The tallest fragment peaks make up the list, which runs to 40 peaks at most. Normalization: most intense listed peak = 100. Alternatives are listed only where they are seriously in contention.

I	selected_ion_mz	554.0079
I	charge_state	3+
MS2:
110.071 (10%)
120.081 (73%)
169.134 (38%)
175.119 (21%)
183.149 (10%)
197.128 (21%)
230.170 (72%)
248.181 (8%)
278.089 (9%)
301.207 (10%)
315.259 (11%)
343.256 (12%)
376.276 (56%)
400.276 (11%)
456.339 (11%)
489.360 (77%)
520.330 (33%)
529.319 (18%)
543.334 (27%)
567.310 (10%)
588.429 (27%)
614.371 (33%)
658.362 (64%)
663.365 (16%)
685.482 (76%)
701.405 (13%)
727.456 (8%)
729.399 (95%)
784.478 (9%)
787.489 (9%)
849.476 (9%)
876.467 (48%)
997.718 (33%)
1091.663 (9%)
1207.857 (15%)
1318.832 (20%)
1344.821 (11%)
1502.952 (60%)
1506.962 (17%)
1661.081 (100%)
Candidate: [TMT6plex]-AVEEAFVPVIK[TMT6plex]
Probability correct: 0.99
Lower-ranked matches: nothing close
PTMs: a TMT 6/10/11-plex tag on the N-terminus and a TMT 6/10/11-plex tag on K11; Theoretical neutral mass: 1659.0013 Da; Bonds covered: 10 of 10; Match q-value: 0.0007
Fragment annotation:
120.081 imm. F
169.134 internal VP-CO
197.128 internal VP
230.170 tag ion
301.207 b1
376.276 y1
400.276 b2
489.360 y2
529.319 b3
588.429 y3
658.362 b4
685.482 y4
701.405 a5
729.399 b5
876.467 b6

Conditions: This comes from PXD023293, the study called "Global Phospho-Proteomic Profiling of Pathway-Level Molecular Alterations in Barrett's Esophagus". organism=Homo sapiens. Sample details: material: esophageal biopsy; multiplexed: Barrett's esophagus, paired adjacent normal and non-Barrett's control biopsies. The proteins had been digested by trypsin. The instrument used was Q Exactive HF-X. Multiply charged fragments may be listed at their singly charged m/z, since the data were charge-deconvoluted.